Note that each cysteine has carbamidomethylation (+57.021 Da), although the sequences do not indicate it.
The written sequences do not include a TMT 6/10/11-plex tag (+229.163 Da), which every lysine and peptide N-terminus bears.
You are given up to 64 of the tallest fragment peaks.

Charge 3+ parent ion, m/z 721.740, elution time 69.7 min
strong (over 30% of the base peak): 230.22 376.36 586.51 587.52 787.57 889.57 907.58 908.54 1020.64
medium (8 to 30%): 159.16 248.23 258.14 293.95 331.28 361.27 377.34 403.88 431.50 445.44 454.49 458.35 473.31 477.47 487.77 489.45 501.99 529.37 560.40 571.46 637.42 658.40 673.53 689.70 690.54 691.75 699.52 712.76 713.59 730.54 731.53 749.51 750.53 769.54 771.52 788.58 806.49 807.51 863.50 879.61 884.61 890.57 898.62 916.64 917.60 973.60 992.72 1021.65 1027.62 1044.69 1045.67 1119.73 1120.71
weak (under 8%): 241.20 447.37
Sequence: TPTGYGTLVQEGGSPIK - 0.99
Formula: C91[13C]8H161N21[15N]2O30
Intensity explained: 65%
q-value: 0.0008
Precursor neutral mass: 2162.198 Da
Specificity: one end was not made by the enzyme
Order not shown by the fragments: P2-T3, G4-Y5
Ions assigned:
y1 376.36
y2 489.45
y3 586.51
y4 673.53
y5 730.54
y6 787.57
y7 916.64
y8 1044.69
b1 331.28
b3 529.37
b5 749.51
b6 806.49
b7 907.58
b8 1020.64
b9 1119.73
b9 2+ 560.40
y6-H2O 769.54
y7-H2O 898.62
y8-NH3 1027.62
b7-H2O 889.57
b8-H2O 2+ 501.99
y3 2+ or b4 2+ 293.95
y1 isotope 377.34
y3 isotope 587.52
b6 isotope 807.51
b7-H2O isotope 890.57
b7 isotope 908.54
y7 isotope 917.60
b8 isotope 1021.65
y8 isotope 1045.67
b9 isotope 1120.71

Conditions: Sample: Homo sapiens. Proteolytic enzyme: trypsin. Precursors were fragmented using HCD; instrument: Orbitrap Fusion. Fragment masses are of low resolution, good to about 0.5 m/z.